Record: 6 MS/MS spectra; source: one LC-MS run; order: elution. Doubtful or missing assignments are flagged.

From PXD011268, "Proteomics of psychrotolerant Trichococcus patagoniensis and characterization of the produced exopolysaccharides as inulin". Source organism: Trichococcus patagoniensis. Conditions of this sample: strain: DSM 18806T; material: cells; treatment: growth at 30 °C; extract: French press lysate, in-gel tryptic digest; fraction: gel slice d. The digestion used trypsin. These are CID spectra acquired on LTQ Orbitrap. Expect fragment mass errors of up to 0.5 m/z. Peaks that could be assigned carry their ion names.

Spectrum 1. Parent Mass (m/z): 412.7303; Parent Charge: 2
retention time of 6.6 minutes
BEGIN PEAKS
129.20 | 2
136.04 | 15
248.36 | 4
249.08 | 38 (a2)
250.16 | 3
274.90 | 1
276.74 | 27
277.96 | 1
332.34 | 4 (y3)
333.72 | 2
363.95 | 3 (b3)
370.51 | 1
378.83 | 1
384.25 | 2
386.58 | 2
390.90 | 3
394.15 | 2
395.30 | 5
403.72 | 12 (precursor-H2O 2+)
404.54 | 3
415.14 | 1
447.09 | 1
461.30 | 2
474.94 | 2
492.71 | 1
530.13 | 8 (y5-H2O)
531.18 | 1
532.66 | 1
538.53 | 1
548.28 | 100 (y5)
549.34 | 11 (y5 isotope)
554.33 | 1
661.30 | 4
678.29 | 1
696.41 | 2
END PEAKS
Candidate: YISEKGK, more likely than not, 80%

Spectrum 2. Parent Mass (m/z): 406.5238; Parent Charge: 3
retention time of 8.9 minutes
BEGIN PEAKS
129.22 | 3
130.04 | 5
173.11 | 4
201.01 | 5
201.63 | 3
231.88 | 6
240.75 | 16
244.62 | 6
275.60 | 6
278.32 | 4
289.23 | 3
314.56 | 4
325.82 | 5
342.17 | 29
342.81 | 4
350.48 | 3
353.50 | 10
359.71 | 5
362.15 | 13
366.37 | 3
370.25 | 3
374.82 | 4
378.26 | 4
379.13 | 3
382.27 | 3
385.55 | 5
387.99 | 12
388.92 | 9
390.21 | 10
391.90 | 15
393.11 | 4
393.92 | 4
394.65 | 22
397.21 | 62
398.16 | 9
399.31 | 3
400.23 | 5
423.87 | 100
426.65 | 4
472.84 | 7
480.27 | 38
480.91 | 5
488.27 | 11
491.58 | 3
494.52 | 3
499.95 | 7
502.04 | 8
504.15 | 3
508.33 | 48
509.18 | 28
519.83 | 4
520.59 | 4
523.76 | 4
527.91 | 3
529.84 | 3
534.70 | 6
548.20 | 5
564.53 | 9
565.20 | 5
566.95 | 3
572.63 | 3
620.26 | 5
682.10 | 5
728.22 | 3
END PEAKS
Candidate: unassigned

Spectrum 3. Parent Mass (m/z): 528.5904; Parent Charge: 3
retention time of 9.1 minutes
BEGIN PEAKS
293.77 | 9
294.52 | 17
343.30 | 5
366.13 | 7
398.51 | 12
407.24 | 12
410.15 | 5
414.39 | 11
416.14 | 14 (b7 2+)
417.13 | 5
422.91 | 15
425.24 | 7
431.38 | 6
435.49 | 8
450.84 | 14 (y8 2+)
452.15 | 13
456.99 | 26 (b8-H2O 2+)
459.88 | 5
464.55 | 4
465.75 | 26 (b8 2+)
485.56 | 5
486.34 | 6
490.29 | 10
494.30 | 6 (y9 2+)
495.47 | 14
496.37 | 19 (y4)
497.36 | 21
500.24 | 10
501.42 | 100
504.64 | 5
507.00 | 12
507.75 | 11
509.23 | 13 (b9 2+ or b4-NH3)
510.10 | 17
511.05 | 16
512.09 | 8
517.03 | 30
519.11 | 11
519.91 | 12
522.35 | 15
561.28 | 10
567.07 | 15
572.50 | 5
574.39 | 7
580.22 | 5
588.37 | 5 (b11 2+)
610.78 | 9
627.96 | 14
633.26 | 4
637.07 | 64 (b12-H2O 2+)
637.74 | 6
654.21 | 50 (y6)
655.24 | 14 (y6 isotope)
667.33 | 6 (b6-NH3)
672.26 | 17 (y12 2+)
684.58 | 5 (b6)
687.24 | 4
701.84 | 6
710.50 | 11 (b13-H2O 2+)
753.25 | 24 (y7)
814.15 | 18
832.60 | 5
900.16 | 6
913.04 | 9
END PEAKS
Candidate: QLRQASM[Oxidation]VSASDM[Oxidation]K, almost certain, 99%
Protein: Large ribosomal subunit protein bL35 (rpmI, A0A2T5IR04); Organism: Trichococcus patagoniensis

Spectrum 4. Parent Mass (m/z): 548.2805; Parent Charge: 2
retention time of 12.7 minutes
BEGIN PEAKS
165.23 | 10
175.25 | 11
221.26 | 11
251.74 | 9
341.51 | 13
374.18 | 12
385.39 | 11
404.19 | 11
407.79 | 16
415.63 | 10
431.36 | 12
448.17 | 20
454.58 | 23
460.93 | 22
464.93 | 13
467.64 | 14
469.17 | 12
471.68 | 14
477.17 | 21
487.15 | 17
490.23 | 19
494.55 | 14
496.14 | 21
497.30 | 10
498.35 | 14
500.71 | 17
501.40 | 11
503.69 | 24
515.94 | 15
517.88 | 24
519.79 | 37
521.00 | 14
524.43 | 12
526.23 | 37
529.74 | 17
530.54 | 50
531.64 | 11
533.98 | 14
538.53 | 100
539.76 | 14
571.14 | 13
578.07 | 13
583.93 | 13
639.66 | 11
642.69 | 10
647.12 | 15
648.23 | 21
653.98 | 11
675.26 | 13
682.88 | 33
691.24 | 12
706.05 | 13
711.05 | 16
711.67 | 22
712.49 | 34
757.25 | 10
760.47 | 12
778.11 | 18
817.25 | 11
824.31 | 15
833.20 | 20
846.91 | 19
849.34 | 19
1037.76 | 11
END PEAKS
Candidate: unknown

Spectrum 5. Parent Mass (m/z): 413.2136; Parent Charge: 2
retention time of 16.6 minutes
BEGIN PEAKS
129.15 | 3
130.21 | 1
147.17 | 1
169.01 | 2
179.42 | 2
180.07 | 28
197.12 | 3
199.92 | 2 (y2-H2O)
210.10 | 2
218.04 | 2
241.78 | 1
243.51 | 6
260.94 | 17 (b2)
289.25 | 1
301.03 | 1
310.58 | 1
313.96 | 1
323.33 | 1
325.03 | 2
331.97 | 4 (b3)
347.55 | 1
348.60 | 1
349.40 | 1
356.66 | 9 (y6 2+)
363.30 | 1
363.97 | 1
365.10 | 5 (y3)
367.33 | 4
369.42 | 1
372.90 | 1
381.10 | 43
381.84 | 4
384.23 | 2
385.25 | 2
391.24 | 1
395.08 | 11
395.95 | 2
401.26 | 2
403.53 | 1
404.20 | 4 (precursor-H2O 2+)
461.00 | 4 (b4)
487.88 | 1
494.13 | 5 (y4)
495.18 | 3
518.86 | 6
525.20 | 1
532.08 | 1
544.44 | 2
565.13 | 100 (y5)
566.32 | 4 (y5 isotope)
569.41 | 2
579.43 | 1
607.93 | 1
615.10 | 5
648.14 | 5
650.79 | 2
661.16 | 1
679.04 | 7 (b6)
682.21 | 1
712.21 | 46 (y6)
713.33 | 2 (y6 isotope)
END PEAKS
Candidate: IM[Oxidation]AEFAK, almost certain, 99%
Protein: Large ribosomal subunit protein uL10 (rplJ, A0A2T5IJD6); Organism: Trichococcus patagoniensis

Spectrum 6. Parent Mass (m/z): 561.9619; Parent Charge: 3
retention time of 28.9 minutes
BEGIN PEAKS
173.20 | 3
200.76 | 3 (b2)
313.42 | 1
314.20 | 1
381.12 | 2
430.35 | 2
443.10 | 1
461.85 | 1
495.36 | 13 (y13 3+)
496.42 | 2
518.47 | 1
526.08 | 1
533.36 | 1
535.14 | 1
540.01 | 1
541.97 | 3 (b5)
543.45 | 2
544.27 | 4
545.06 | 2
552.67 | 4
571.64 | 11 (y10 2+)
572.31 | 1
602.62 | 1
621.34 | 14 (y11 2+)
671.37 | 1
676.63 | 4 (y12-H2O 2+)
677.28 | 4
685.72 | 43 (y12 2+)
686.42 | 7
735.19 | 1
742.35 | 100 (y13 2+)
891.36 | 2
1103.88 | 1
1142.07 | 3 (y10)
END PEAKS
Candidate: SLIEVPM[Oxidation]SESTIPHK, highly likely, 90%
Protein: Small ribosomal subunit protein uS5 (rpsE, A0A2T5IP79); Organism: Trichococcus patagoniensis